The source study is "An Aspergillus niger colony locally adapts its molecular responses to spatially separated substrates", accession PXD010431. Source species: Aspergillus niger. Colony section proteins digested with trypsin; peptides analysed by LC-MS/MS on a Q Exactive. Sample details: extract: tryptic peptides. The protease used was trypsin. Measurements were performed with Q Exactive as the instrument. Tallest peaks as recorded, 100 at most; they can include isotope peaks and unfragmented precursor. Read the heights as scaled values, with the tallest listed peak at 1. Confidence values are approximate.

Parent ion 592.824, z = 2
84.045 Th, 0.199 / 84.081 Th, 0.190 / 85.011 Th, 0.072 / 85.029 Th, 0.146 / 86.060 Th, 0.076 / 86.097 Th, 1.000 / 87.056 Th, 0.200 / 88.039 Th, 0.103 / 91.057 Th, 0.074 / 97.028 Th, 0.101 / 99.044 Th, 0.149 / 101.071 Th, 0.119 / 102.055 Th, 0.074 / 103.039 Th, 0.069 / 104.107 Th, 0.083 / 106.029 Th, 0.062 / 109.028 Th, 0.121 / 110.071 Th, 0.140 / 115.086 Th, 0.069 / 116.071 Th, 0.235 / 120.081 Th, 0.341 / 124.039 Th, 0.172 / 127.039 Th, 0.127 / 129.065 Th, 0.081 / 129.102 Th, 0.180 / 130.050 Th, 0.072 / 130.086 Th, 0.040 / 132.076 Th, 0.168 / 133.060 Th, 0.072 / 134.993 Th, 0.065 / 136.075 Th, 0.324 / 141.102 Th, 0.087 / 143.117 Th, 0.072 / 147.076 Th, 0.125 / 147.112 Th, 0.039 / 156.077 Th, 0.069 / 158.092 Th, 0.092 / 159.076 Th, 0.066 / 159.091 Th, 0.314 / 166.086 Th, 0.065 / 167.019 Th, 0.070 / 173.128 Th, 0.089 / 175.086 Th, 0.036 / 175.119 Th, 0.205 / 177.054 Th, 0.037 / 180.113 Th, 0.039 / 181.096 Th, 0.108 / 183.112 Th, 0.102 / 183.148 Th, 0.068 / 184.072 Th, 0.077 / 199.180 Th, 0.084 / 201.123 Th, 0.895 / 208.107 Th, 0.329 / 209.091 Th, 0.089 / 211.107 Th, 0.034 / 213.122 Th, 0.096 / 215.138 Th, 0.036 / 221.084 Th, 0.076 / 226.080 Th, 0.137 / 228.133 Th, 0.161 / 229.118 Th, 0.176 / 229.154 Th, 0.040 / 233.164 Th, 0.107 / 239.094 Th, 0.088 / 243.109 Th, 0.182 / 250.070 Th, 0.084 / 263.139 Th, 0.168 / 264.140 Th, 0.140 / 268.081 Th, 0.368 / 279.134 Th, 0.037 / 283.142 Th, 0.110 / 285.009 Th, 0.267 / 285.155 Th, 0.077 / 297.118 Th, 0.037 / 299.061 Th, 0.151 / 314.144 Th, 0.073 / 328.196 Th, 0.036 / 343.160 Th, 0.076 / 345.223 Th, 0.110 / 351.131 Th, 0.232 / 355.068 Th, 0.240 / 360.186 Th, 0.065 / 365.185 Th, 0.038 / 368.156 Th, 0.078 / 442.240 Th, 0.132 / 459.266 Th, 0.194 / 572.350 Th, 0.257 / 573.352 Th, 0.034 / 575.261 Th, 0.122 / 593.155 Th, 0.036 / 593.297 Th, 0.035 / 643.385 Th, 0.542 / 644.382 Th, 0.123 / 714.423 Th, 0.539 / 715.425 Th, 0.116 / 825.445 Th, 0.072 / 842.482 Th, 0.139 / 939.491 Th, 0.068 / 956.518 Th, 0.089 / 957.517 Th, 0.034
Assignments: y1 +R (175.119); y3 +GI (345.223); y4 +N (459.266); y5 +I (572.350); y6 +A (643.385); y7 +A (714.423); y8 +Q (842.482); y9 +N (956.518); b2 +DL (229.118); b3 +N (343.160); y1-NH3 (158.092); y3-NH3 (328.196); y4-NH3 (442.240); y9-NH3 (939.491); b2-H2O (211.107); a1 (88.039); a2 (201.123); int(ING) (285.155); int(NQA) (314.144); Imm-Q-NH3 (84.045); Imm-L/I (86.097); Imm-N (87.056); Imm-Q (101.071); y5 isotope (573.352); y7 isotope (715.425); y9 isotope (957.517)
First choice: DLNQAAINGIR
Reliability: confident, 99%
Formula: C49H85N17O17 | Calculated mass: 1183.6309 Da | Bond coverage: 8 of 10 | Stretches of unproven order: D1-L2, G9-I10